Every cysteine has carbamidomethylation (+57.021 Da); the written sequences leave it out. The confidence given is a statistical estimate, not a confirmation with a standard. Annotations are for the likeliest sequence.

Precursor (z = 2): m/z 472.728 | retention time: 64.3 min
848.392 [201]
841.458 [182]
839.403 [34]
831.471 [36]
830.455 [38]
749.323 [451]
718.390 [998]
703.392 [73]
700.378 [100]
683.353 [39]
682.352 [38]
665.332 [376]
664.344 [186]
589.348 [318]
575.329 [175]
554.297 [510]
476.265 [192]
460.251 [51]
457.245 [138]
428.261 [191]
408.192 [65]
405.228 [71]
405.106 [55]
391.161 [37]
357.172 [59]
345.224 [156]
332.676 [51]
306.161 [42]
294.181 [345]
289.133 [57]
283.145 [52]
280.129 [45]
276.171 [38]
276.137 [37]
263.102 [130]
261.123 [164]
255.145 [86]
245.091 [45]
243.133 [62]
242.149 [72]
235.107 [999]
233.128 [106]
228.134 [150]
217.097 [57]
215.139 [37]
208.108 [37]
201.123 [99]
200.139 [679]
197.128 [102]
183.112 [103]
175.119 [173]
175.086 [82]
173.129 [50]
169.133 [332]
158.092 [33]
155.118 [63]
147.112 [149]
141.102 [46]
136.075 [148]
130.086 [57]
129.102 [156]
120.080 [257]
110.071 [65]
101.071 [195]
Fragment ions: y1 at 147.112, y2 at 294.181, y3 at 457.245, y4 at 554.297, y5 at 682.352, b2 at 263.102, b3 at 391.161, y1-H2O at 129.102, y1-NH3 at 130.086, y2-H2O at 276.171, y5-NH3 at 665.332, b2-H2O at 245.091, a2 at 235.107, internal-PYF at 408.192, immonium Q at 101.071, immonium F at 120.080, immonium Y at 136.075
Proposed peptide: DFQPYFK (confidence 0.99)
Matched intensity: 36% | Bond coverage: 5 of 6 | Protein match: Peroxiredoxin-like 2A (PRXL2A, Q9BRX8) | Measured neutral mass: 943.441 Da | Stretches of unproven order: D1-F2

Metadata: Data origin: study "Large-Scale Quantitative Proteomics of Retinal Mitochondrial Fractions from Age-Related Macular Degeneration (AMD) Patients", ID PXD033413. This one is from Homo sapiens. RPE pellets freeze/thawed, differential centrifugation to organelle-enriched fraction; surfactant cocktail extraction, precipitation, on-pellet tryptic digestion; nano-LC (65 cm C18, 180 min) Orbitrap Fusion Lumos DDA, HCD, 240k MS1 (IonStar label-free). Sample conditions: material: retinal pigment epithelium, organelle-enriched fraction; clinical group: early AMD (Minnesota Grading System stage 2). Enzymatic digestion was performed using trypsin. Measurements were performed with Orbitrap Fusion Lumos as the instrument.